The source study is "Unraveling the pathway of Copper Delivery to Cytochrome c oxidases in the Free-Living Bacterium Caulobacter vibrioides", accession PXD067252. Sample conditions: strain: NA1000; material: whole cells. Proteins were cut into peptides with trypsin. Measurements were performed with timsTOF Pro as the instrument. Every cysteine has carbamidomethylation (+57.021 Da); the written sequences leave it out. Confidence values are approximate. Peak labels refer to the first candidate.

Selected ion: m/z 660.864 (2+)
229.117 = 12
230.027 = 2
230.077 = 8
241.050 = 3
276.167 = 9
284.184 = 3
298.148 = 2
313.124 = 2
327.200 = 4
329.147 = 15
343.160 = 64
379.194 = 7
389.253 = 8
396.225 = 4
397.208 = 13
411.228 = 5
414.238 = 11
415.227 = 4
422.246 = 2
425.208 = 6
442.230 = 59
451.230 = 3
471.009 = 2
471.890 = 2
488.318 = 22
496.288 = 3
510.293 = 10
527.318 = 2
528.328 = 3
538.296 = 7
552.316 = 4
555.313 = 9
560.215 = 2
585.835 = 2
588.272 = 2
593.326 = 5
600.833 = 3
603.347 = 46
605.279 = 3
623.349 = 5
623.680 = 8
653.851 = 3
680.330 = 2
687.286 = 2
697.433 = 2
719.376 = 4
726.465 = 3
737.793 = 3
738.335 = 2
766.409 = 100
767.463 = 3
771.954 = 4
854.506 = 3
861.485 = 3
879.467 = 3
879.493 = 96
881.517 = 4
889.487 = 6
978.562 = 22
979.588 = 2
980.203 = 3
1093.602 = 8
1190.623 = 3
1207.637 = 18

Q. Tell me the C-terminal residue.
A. Arginine (R).

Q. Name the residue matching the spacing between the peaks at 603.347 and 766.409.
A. The two peaks differ by 163.062; this matches tyrosine (Y), residue mass 163.063.

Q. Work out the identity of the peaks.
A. y6 (766.409), y7 (879.493), b3 (343.160), b4 (442.230), y5 (603.347), y8 (978.562), y4 (488.318), y10 (1207.637), internal DNV (329.147), b2 (229.117), a4 (414.238), y2 (276.167), b5 (555.313), internal DN (230.077), y3 (389.253), b4-NH3 (425.208), internal NVL (327.200), y7-H2O (861.485), a5 (527.318)

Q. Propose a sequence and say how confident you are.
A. IDNVLYDVLTR
How sure: near certain

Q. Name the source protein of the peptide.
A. histidine kinase (CCNA_03436, A0A0H3CBK8), residues 40 to 50.

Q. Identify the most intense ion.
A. At m/z 766.409 the ion is y6, which denotes the last 6 residues (YDVLTR), charge 1+.

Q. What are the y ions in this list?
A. y2, y3, y4, y5, y6, y7, y8 and y10.

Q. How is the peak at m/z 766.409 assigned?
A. The ion y6 gives the peak at m/z 766.409; it corresponds to the last 6 residues (YDVLTR), charge 1+.